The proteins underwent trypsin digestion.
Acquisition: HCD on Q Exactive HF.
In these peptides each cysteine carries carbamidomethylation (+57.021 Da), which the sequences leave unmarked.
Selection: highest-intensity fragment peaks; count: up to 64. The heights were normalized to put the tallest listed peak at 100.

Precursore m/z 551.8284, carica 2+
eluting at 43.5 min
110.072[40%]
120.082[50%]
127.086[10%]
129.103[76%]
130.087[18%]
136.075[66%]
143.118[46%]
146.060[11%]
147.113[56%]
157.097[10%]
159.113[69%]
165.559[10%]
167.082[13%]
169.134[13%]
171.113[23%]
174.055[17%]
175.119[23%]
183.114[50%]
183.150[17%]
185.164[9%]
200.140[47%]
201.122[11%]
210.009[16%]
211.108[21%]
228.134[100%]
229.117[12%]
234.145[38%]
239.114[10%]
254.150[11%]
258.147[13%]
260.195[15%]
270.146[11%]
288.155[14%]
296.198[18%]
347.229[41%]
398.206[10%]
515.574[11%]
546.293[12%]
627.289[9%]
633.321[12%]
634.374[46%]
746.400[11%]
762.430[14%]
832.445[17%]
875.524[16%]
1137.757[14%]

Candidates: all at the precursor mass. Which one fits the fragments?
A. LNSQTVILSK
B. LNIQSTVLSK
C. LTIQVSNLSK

The answer is B, LNIQSTVLSK. Matched b and y ions: 5 for A, 7 for B and 3 for C.

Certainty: secure
Interpreted peaks:
228.134  b2
129.103  y1-H2O
147.113  y1
200.140  a2
634.374  y6
347.229  y3
234.145  y2
211.108  b2-NH3
130.087  y1-NH3
875.524  y8
762.430  y7
288.155  internal STV
270.146  internal STV-H2O